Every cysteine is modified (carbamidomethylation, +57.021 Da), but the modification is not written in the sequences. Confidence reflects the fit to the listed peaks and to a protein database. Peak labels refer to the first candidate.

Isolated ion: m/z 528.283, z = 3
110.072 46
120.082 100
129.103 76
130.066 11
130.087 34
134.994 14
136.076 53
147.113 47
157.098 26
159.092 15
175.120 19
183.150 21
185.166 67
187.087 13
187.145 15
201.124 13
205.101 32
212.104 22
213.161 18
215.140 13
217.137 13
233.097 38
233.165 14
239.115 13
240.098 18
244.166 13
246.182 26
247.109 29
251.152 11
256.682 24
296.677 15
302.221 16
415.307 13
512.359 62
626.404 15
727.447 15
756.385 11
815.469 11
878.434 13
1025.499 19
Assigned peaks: y1 +K = 147.113; y2 +V = 246.182; y7 = 878.434; y8 +F = 1025.499; b2 +VL = 213.161; y1-H2O = 129.103; y1-NH3 = 130.087; a2 = 185.166; F immonium = 120.082
What it could be:
  VLTMIFEEMKDVK [0.90]
Modified residues: none; Cleavages seen: 5 of 12; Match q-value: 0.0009; Protein match: Acetoacetate metabolism regulatory protein AtoC (atoC, Q1Q0T6); Organism: Kuenenia stuttgartiensis; Order not shown by the fragments: V1-L2, T3-I5, E7-D11

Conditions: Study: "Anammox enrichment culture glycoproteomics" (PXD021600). Species in the dataset: Candidatus Kuenenia stuttgartensis and Candidatus Brocadia sapporoensis. Conditions of this sample: material: enrichment culture biomass. Digestion protease: trypsin. Note that the data were acquired on Q Exactive with HCD fragmentation.